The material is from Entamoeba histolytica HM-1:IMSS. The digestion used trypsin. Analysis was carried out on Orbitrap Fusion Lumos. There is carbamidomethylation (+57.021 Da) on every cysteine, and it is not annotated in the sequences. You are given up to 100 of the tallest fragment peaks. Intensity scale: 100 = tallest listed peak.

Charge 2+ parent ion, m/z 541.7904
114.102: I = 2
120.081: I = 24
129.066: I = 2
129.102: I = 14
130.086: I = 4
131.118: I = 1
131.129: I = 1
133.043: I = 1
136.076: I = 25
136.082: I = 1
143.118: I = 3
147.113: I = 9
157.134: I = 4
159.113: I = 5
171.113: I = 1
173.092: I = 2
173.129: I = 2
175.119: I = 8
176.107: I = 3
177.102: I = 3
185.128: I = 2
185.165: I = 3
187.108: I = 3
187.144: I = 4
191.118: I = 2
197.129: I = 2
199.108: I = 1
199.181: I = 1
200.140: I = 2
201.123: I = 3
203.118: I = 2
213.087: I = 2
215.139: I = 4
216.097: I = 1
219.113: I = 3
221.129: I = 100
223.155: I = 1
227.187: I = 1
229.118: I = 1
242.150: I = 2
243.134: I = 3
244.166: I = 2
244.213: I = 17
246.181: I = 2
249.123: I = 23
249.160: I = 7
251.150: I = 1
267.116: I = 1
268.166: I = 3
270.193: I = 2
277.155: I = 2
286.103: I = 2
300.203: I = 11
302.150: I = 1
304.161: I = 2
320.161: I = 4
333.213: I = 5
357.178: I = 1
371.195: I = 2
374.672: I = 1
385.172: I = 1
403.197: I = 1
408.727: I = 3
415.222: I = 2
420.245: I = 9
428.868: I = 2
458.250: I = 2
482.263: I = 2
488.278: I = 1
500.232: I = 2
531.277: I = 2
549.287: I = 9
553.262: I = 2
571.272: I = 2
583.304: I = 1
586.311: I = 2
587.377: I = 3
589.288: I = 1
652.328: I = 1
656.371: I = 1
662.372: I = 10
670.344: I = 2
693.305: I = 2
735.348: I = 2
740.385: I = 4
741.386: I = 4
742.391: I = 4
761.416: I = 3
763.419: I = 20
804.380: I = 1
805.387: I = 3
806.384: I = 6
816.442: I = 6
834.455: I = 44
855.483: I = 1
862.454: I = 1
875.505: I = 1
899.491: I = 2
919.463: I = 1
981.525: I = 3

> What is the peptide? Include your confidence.
TFATIESSVK
ID confidence: near certain
Runners-up: n/a

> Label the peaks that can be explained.
  120.081 imm F
  129.102 y1-H2O
  130.086 y1-NH3
  147.113 y1
  159.113 internal-SV-CO
  173.092 internal-AT
  187.108 internal-SV
  187.144 internal-TI-CO
  191.118 internal-FA-CO
  197.129 internal-TI-H2O
  215.139 internal-TI
  219.113 internal-FA
  221.129 a2
  243.134 internal-IE
  246.181 y2
  249.123 b2
  302.150 b3-H2O
  320.161 b3
  333.213 y3
  403.197 b4-H2O
  408.727 y8-H2O 2+
  420.245 y4
  482.263 y9-H2O 2+
  531.277 y5-H2O
  549.287 y5
  662.372 y6
  763.419 y7
  816.442 y8-H2O
  834.455 y8
  981.525 y9

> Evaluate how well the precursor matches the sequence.
The mass error is +0.7 ppm, as the calculated m/z is 541.7900.

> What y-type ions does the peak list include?
y1, y2, y3, y4, y5, y6, y7, y8 and y9.

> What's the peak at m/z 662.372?
m/z 662.372 is labelled y6, which refers to the last 6 residues (IESSVK), charge 1+.